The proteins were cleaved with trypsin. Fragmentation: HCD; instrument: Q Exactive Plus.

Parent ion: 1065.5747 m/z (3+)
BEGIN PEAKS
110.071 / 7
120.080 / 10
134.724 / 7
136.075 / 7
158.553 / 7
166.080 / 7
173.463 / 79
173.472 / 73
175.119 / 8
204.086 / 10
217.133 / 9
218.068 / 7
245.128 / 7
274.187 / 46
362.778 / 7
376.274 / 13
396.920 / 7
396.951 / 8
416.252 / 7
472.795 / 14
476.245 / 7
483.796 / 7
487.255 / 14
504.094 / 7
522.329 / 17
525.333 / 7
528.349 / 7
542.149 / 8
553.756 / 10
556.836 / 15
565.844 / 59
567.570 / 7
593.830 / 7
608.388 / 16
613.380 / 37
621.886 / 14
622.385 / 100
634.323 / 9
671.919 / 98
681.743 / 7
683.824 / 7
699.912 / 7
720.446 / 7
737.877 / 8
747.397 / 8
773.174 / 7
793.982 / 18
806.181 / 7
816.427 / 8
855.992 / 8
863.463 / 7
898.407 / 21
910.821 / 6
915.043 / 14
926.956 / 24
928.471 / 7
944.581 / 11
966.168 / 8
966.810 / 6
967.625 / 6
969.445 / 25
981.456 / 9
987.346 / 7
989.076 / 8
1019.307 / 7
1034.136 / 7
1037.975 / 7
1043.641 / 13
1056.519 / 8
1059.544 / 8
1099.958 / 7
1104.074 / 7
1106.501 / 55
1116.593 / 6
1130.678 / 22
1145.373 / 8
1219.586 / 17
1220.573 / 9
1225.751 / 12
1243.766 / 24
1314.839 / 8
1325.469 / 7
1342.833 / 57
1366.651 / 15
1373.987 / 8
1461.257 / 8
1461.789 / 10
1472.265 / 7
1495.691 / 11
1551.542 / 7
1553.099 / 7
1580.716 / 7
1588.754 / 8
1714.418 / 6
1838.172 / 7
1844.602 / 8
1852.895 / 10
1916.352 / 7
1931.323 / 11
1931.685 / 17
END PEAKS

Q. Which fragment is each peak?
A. 175.119 [y1]; 274.187 [y2]; 476.245 [y4]; 898.407 [y7]; 969.445 [y8]; 1106.501 [y9]; 553.756 [y9^2+]; 1219.586 [y10]; 1366.651 [y11]; 683.824 [y11^2+]; 1495.691 [y12]; 1852.895 [y15]; 926.956 [y15^2+]; 416.252 [b3^2+]; 944.581 [b4]; 472.795 [b4^2+]; 1043.641 [b5]; 522.329 [b5^2+]; 1130.678 [b6]; 565.844 [b6^2+]; 1243.766 [b7]; 622.385 [b7^2+]; 1342.833 [b8]; 671.919 [b8^2+]; 720.446 [b9^2+]; 793.982 [b10^2+]; 915.043 [b12^2+]; 556.836 [b6-H2O^2+]; 1225.751 [b7-H2O]; 613.380 [b7-H2O^2+]; 1314.839 [a8]; 217.133 [internal PF-CO]; 245.128 [internal PF]; 487.255 [internal PFLE]; 634.323 [internal PFLEF]; 110.071 [immonium H]; 120.080 [immonium F]; 136.075 [immonium Y]

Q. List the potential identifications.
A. (+229.16)-DK(+229.16)ELVSLVPFLEFIHAMQYSDVR, strong, 90%

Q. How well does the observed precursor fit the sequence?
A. Expected m/z 1065.5823; deviation -7.2 ppm.

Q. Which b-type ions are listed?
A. b3, b4, b5, b6, b7, b8, b9, b10 and b12.

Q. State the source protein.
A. Mitochondrial import inner membrane translocase subunit TIM50 (CTHT_0074700, G0SI68, Chaetomium thermophilum), residues 359 to 381.